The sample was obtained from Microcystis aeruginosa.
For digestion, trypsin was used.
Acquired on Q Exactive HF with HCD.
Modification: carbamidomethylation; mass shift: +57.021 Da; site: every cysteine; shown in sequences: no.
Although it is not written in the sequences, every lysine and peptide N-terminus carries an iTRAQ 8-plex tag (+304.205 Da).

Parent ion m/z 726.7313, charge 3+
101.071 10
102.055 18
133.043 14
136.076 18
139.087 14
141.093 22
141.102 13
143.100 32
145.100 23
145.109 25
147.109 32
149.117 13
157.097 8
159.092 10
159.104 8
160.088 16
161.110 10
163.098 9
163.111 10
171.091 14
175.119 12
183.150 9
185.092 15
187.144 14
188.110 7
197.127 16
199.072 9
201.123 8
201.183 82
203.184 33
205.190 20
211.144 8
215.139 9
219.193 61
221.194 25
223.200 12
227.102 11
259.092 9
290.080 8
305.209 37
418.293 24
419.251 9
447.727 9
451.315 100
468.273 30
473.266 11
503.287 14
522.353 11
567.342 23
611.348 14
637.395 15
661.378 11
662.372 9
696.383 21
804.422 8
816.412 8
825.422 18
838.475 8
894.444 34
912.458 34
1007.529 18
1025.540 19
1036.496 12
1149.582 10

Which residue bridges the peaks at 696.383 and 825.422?
Observed 129.039, residue mass 129.043, matched to glutamate (E).

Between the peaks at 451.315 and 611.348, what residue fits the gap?
Here the gap is 160.033, a match for cysteine (C) with carbamidomethylation with its residue mass of 160.031.

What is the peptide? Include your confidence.
YVEESIITTLNCK (prob. 0.99)

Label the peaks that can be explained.
- y1+, 451.32
- intact tag, 305.21
- b5+, 912.46
- b5-H2O+, 894.44
- b1+, 468.27
- b2+, 567.34
- b3+, 696.38
- b6+, 1025.54
- b6-H2O+, 1007.53
- imm(E), 102.06
- b4+, 825.42
- imm(Y), 136.08
- imm(C(cam)), 133.04
- y2+, 611.35
- y4+, 838.48

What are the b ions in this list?
b1, b2, b3, b4, b5 and b6.

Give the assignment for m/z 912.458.
The ion observed at m/z 912.458 is b5+. It represents the first 5 residues (YVEES), charge 1+.

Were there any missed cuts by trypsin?
Missed cleavages: none.

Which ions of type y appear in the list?
y1, y2 and y4.